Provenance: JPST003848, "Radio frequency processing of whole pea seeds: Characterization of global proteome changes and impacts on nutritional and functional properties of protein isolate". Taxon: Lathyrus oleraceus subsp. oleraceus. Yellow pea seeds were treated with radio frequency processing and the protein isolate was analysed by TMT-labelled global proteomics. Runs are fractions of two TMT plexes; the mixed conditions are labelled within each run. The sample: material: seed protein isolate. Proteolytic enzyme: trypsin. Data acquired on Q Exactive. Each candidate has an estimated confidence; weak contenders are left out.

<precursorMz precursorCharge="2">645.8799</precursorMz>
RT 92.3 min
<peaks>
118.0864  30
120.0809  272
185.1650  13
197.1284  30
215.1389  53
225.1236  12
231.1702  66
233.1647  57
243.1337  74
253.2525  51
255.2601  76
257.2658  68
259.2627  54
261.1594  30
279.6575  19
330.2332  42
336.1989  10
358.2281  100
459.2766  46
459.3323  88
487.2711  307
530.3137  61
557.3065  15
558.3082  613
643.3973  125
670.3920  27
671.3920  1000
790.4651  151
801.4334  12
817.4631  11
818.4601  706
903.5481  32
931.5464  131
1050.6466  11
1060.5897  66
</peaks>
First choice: (+229.16)-QEALFLELV
Confidence in the match: secure, 99%
Competing matches: none in contention
PTMs: a TMT 6/10/11-plex tag on the N-terminus
Molecular formula: C58[13C]4H100N11[15N]O17
Mass error: +1.4 ppm
Share of listed intensity explained: 89%
Bond coverage: 8 of 8
Residues the ladder does not order: none
Ion assignments: y1 at 118.09, imm. F at 120.08, LE-CO internal at 215.14, LE-H2O internal at 225.12, y2 at 231.17, LF-CO internal at 233.16, LE internal at 243.13, LF internal at 261.16, a1 at 330.23, b1 at 358.23, a2 at 459.28, b2 at 487.27, a3 at 530.31, b3 at 558.31, a4 at 643.40, b4 at 671.39, a5 at 790.47, b5-NH3 at 801.43, b5 at 818.46, a6 at 903.55, b6 at 931.55, b7 at 1060.59